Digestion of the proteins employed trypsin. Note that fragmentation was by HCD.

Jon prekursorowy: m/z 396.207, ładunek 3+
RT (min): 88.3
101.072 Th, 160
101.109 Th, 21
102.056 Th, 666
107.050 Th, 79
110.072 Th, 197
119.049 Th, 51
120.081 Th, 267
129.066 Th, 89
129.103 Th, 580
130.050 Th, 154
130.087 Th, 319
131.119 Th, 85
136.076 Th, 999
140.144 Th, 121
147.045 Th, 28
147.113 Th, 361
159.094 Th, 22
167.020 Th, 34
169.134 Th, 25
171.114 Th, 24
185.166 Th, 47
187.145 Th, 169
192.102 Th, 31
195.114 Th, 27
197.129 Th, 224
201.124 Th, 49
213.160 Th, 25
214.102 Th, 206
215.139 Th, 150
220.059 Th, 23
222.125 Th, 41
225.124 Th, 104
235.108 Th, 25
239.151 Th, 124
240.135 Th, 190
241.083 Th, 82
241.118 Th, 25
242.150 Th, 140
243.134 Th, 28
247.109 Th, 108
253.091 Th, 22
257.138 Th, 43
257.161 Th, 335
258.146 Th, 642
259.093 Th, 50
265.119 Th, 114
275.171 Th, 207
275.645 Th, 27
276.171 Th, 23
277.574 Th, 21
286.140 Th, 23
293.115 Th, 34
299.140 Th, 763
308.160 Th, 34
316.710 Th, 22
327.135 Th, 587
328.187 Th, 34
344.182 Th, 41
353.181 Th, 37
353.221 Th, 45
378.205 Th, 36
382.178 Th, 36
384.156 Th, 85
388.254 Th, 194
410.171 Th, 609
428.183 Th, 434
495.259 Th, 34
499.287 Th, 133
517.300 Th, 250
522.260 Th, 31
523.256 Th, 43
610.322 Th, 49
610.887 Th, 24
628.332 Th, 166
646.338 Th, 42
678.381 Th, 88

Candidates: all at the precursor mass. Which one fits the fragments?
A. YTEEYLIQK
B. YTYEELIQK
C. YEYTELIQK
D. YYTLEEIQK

Best fit: D
Matched b and y fragment ions: 4 for A, 5 for B, 4 for C and 7 for D.

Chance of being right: 0.99
Annotated peaks:
- 147.113: y1
- 275.171: y2
- 388.254: y3
- 517.300: y4
- 646.338: y5
- 327.135: b2
- 428.183: b3
- 129.103: y1-18
- 130.087: y1-17
- 257.161: y2-18
- 258.146: y2-17
- 499.287: y4-18
- 628.332: y5-18
- 410.171: b3-18
- 523.256: b4-18
- 299.140: a2
- 187.145: TL-28 internal
- 197.129: TL-18 internal
- 215.139: TL internal
- 225.124: LE-18 internal
- 241.083: EE-18 internal
- 242.150: IQ internal
- 243.134: LE internal
- 247.109: YT-18 internal
- 259.093: EE internal
- 265.119: YT internal
- 344.182: TLE internal
- 378.205: YTL internal
- 101.072: Q immonium
- 101.109: K immonium
- 102.056: E immonium
- 136.076: Y immonium